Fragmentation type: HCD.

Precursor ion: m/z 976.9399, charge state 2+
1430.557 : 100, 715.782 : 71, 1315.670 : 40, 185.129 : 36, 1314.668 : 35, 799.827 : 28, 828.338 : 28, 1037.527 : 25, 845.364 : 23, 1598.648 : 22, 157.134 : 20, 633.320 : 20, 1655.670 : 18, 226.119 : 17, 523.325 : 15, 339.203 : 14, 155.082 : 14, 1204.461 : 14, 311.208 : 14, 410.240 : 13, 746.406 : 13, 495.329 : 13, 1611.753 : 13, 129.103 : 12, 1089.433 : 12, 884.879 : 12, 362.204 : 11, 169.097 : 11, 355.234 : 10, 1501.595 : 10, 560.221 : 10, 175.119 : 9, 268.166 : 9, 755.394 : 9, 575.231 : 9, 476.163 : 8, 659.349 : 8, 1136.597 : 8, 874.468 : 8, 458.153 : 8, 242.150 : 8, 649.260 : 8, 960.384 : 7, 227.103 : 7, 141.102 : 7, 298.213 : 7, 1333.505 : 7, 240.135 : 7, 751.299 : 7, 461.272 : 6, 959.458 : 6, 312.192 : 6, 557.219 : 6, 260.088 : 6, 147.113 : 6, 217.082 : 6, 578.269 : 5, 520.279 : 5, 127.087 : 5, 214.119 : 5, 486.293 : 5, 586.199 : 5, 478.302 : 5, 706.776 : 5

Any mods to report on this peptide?
Negative.

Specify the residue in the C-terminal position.
It is aspartate (D).

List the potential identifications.
ALLGPAPEDEDERPEAED
Confidence in the match: 0.99
Other candidates: none close

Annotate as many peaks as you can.
int. GP-28	127.087
int. PA-28	141.102
int. GP	155.082
a_2	157.134
int. PA	169.097
b_2	185.129
int. GPA	226.119
int. PE	227.103
int. LGP	268.166
b_3	298.213
int. LGPA	339.203
b_4	355.234
a_6	495.329
b_6	523.325
y_5	560.221
int. PEDED	586.199
y_12-18(2+)	706.776
y_12(2+)	715.782
y_13(2+)	751.299
y_14(2+)	799.827
y_15(2+)	828.338
y_7	845.364
y_16(2+)	884.879
y_8	960.384
y_9	1089.433
y_10	1204.461
y_11	1333.505
y_12	1430.557
y_13	1501.595
y_14	1598.648
y_15	1655.670

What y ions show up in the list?
y5, y7, y8, y9, y10, y11, y12, y13, y14, y15 and y16.

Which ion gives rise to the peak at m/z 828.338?
m/z 828.338, ion y_15(2+), the last 15 residues (GPAPEDEDERPEAED), charge 2+.